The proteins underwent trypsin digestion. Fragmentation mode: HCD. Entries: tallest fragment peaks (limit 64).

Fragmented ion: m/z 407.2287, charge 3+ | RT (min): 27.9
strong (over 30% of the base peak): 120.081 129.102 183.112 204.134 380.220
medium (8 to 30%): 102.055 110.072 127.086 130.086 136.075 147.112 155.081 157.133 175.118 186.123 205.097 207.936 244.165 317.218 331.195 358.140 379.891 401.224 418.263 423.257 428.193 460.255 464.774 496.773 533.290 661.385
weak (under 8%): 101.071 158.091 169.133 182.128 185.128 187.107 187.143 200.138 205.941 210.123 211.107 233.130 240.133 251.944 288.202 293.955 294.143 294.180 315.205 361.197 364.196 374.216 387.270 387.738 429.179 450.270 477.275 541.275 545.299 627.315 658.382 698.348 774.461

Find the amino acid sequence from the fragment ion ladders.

Precursor m/z = 407.2287, charge = 3+, neutral mass = 1218.664 Da.

Reading from the C-terminal end, the y series starts at water plus a proton (19.018):
y1 147.112: +128.094 = K
y2 204.134: +57.022 = G
y3 317.218: +113.084 = L/I
y4 418.263: +101.045 = T
y5 533.290: +115.027 = D
y6 661.385: +128.095 = K
y7 774.461: +113.076 = L/I
The whole peptide (MH+) lies 445.21 above the last y ion, matching an unresolved gap

From these steps alone: [445.21 Da]LKDTLGK. L = Leu or Ile.

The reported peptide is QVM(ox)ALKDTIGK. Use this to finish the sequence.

- QVM(ox)A: calculated 445.200, observed 445.21
Calculated mass 1218.664 Da; observed 1218.664 Da.

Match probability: 0.99
Peak labels: {"129.102": "y1-H2O+", "204.134": "y2+", "147.112": "y1+", "533.290": "y5+", "130.086": "y1-NH3+", "358.140": "b3-NH3+", "401.224": "precursor-H2O+++", "460.255": "int(M(ox)ALK)", "661.385": "y6+", "186.123": "y2-H2O+", "418.263": "y4+", "423.257": "y8++", "496.773": "y9++", "428.193": "b4-H2O+", "331.195": "y6++", "317.218": "y3+", "464.774": "y9-CH4SO++", "101.071": "a1+", "187.107": "y2-NH3+", "200.138": "a2+", "429.179": "b4-NH3+", "210.123": "b2-H2O+", "211.107": "b2-NH3+", "541.275": "b5-H2O+", "387.738": "y7++", "774.461": "y7+"}